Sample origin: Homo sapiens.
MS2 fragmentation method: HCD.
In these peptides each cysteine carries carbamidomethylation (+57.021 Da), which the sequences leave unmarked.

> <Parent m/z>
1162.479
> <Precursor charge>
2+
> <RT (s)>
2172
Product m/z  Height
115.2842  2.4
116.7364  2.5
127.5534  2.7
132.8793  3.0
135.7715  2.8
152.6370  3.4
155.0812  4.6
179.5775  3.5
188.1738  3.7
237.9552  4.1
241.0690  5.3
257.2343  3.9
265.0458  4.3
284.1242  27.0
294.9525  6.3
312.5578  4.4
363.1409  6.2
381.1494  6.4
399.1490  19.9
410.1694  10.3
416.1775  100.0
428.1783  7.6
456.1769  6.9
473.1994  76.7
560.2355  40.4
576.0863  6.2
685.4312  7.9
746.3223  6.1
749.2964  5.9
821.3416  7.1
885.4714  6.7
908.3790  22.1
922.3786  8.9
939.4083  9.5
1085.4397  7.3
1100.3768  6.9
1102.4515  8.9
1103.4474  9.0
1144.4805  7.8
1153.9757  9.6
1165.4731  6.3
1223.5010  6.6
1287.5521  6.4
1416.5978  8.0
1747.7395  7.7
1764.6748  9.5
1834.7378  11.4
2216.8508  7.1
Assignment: QDHPSSMGVYGQESGGFSGPGEN
Confidence in the match: 0.90
PTMs: none | Calculated mass: 2322.9448 Da | Matched intensity: 74% | Species: Homo sapiens | Precursor neutral mass: 2322.943 Da | Order not fixed by the main ion series: Q1-H3, P4-V9, G15-F17, P20-N23
Peak identities: 416.1775 -> y4; 473.1994 -> y5 +G; 560.2355 -> y6 +S; 821.3416 -> y9 +GGF; 908.3790 -> y10 +S; 1165.4731 -> y12 +QE; 381.1494 -> b3 +QDH; 939.4083 -> b9; 1102.4515 -> b10 +Y; 1287.5521 -> b12 +GQ; 1416.5978 -> b13 +E; 399.1490 -> y4-NH3; 456.1769 -> y5-NH3; 746.3223 -> y8-H2O; 363.1409 -> b3-H2O; 922.3786 -> b9-NH3; 1085.4397 -> b10-NH3; 1834.7378 -> b18-NH3; 1153.9757 -> parent-NH3^2; 155.0812 -> int. GP; 284.1242 -> int. PGE; 1103.4474 -> b10 13C